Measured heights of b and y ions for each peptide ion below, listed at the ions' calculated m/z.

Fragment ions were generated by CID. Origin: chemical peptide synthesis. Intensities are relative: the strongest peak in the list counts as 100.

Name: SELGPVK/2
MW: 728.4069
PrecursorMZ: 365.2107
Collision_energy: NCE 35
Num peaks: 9
147.113 4 y1
217.082 53 b2
330.166 10 b3
343.234 3 y3
387.187 1 b4
400.255 24 y4
513.340 100 y5
583.309 5 b6
642.382 1 y6

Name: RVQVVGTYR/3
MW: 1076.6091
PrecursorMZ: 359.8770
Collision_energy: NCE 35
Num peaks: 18
128.592 7 b2++
175.119 39 y1
242.156 5 b4++
248.629 5 y4++
291.690 48 b5++
298.164 7 y5++
320.200 5 b6++
338.182 7 y2
347.698 27 y6++
370.724 2 b7++
384.235 11 b3
439.230 5 y3
452.256 84 b8++
461.261 80 y8++
483.304 45 b4
496.251 100 y4
582.372 5 b5
595.320 5 y5

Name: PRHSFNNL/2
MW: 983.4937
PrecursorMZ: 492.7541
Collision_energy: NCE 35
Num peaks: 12
246.145 3 y2
254.161 7 b2
360.188 4 y3
370.185 4 b6++
391.220 4 b3
427.207 100 b7++
478.252 6 b4
507.256 1 y4
594.288 1 y5
625.320 9 b5
731.347 6 y6
739.363 8 b6

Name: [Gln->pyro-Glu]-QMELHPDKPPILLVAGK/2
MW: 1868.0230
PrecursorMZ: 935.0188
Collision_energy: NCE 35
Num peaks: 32
275.171 1 y3
372.122 2 b3
374.240 3 y4
485.206 2 b4
487.324 2 y5
600.408 5 y6
622.265 51 b5
624.390 3 y12++
635.318 3 b11++
691.860 4 b12++
692.919 9 y13++
719.318 3 b6
748.403 13 b13++
749.461 10 y14++
797.937 14 b14++
810.545 3 y8
813.983 2 y15++
833.455 11 b15++
834.345 25 b7
861.966 3 b16++
879.503 1 y16++
907.598 32 y9
962.440 13 b8
1035.693 24 y10
1150.719 5 y11
1247.772 100 y12
1269.630 4 b11
1382.714 5 b12
1384.831 1 y13
1495.798 5 b13
1594.866 7 b14
1665.903 2 b15

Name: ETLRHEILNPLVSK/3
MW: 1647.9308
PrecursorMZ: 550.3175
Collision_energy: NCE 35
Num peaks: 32
234.145 22 y2
272.179 8 y5++
319.174 5 b5++
329.200 5 y6++
333.213 11 y3
383.696 49 b6++
385.742 8 y7++
440.238 89 b7++
442.284 5 y8++
446.297 5 y4
496.780 76 b8++
500.283 8 b4
506.806 11 y9++
543.350 78 y5
553.801 5 b9++
575.335 11 y10++
602.328 16 b10++
637.342 24 b5
653.385 14 y11++
657.393 95 y6
658.870 43 b11++
708.404 30 b12++
709.928 27 y12++
751.920 19 b13++
760.451 11 y13++
766.384 19 b6
770.477 100 y7
879.468 11 b7
883.561 35 y8
992.552 3 b8
1012.604 5 y9
1106.595 3 b9

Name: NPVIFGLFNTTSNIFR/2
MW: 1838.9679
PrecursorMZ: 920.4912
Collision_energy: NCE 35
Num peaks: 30
311.171 11 b3
322.187 13 y2
424.255 15 b4
435.271 8 y3
549.314 51 y4
550.280 4 y9++
571.324 13 b5
628.345 9 b6
636.346 23 y5
708.867 100 y12++
737.394 23 y6
741.429 33 b7
814.943 8 y14++
838.442 21 y7
863.470 10 y15++
888.498 41 b8
952.485 51 y8
1002.541 14 b9
1099.553 66 y9
1103.588 13 b10
1204.636 13 b11
1212.637 16 y10
1269.659 54 y11
1291.668 18 b12
1405.711 8 b13
1416.727 64 y12
1518.795 20 b14
1529.811 18 y13
1628.880 2 y14
1665.864 12 b15

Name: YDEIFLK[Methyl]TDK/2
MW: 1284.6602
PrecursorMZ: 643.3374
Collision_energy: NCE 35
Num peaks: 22
262.140 4 y2
279.098 28 b2
363.187 9 y3
383.229 5 y6++
408.140 40 b3
439.771 6 y7++
504.292 100 y8++
505.298 19 y4
512.771 1 b8++
521.224 13 b4
561.806 20 y9++
570.285 1 b9++
618.382 27 y5
668.293 6 b5
765.451 93 y6
781.377 5 b6
878.535 34 y7
923.487 1 b7
1007.577 17 y8
1024.535 8 b8
1122.604 6 y9
1139.562 28 b9